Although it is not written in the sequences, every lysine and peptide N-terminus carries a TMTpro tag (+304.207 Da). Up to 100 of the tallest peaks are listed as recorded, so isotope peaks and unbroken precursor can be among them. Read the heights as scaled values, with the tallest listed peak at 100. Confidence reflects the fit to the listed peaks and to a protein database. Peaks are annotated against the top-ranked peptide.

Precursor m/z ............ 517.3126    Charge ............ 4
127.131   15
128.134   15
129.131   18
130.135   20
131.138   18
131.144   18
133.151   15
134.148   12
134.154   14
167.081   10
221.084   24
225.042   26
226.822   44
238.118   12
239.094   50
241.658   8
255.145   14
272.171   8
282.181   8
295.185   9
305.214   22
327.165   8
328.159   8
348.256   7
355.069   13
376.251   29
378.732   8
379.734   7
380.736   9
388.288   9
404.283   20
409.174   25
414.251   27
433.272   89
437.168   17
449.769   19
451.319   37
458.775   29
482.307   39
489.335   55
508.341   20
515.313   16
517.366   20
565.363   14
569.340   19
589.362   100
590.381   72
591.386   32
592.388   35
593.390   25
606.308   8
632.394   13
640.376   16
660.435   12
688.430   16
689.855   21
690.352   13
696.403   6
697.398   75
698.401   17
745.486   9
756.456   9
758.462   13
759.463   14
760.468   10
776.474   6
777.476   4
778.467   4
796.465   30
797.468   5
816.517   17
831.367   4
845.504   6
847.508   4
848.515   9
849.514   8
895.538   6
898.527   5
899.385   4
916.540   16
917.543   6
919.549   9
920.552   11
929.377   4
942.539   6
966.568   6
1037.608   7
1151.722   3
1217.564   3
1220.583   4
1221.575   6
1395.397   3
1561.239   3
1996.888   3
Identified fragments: 127.131 = reporter, 128.134 = reporter, 129.131 = reporter, 130.135 = reporter, 131.138 = reporter, 131.144 = reporter, 133.151 = reporter, 134.148 = reporter, 134.154 = reporter, 241.658 = y4(2+), 255.145 = y2-NH3, 272.171 = y2, 305.214 = intact tag, 327.165 = internal PSAA, 348.256 = a1, 376.251 = b1, 482.307 = y4, 489.335 = b2, 569.340 = y5, 590.381 = b3, 591.386 = b3 13C, 640.376 = y6, 697.398 = y7, 698.401 = y7 13C, 756.456 = b5-H2O, 796.465 = y8, 797.468 = y8 13C, 845.504 = b6, 895.538 = y9, 898.527 = b7-H2O, 916.540 = b7, 917.543 = b7 13C, 966.568 = y10, 1037.608 = y11
Top hit: ALTPSAALAAVVGASPLPR
Chance of being right: 99%
Could also be: n/a
Calculated mass: 2065.2220 Da
Mass error: -0.3 ppm
Backbone bonds with an ion: 14 of 18
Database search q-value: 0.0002
Observed mass: 2065.221 Da
Residues the ladder does not order: P4-A6, P16-L17, P18-R19

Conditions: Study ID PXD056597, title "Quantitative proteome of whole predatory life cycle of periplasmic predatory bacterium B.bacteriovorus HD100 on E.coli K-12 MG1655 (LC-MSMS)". The sample was taken from Bdellovibrio bacteriovorus HD100. Experimental condition: strain: HD100 and K-12 MG1655; material: cell pellet; genotype: wild type; medium: Ca/HEPES buffer. enzyme=trypsin. Data were collected on Orbitrap Fusion Lumos.